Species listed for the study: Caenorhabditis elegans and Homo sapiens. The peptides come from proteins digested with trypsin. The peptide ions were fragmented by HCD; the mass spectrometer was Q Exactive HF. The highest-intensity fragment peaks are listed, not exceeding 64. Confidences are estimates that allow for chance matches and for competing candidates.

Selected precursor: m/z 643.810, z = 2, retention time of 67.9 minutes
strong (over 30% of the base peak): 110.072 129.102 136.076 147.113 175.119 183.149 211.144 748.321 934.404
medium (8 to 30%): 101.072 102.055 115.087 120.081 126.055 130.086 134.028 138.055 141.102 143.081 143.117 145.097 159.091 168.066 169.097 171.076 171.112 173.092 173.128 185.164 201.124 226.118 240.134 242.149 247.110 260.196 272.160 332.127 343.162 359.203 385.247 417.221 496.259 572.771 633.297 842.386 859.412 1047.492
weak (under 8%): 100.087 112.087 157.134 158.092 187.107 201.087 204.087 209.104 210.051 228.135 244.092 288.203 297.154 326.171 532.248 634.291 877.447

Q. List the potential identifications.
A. AAPLWDTDNQR (0.99)

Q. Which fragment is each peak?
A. 175.119 -> y(1) | 417.221 -> y(3) | 532.248 -> y(4) | 633.297 -> y(5) | 748.321 -> y(6) | 934.404 -> y(7) | 1047.492 -> y(8) | 572.771 -> y(9) 2+ | 143.081 -> b(2) | 240.134 -> b(3) | 158.092 -> y(1)-NH3 | 115.087 -> a(2) | 101.072 -> immonium Q | 112.087 -> immonium R-NH3 | 159.091 -> immonium W

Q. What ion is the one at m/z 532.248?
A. m/z 532.248 is due to y(4), that is, the last 4 residues (DNQR), charge 1+.

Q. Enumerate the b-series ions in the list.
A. b2 and b3.

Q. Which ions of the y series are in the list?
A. y1, y3, y4, y5, y6, y7, y8 and y9.